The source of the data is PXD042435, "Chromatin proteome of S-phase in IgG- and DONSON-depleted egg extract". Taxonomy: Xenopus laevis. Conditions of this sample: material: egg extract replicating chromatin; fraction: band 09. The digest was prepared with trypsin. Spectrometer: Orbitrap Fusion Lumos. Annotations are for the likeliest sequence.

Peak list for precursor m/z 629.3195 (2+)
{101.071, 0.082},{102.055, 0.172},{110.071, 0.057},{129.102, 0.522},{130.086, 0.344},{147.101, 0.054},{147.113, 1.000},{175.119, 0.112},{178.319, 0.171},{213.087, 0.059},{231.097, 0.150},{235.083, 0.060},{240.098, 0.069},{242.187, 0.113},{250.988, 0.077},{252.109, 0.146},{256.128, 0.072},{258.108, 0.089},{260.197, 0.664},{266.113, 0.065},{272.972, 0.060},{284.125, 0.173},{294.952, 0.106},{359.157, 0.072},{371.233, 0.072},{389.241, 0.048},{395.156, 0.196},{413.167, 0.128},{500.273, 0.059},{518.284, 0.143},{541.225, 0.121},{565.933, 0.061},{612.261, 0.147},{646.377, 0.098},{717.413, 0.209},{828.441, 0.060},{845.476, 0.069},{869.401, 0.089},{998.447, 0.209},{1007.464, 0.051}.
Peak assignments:
147.11: y1 +K
260.20: y2 +I
389.24: y3 +E
518.28: y4 +E
646.38: y5 +K
717.41: y6 +A
845.48: y7 +Q
284.13: b3 +(-17.03)-QAT
413.17: b4 +E
541.23: b5 +Q
612.26: b6 +A
869.40: b8 +KE
998.45: b9 +E
129.10: y1-H2O
130.09: y1-NH3
242.19: y2-H2O
371.23: y3-H2O
500.27: y4-H2O
828.44: y7-NH3
266.11: b3-H2O
395.16: b4-H2O
256.13: a3
213.09: internal TE-H2O
231.10: internal TE
240.10: internal EQ-H2O
258.11: internal EQ
359.16: internal TEQ
101.07: Imm-Q
102.06: Imm-E
Call: (-17.03)-QATEQAKEEIK
Assignment confidence: 99%
Also possible: nothing close
Molecular formula: C53H88N14O21; Monoisotopic mass: 1256.6248 Da; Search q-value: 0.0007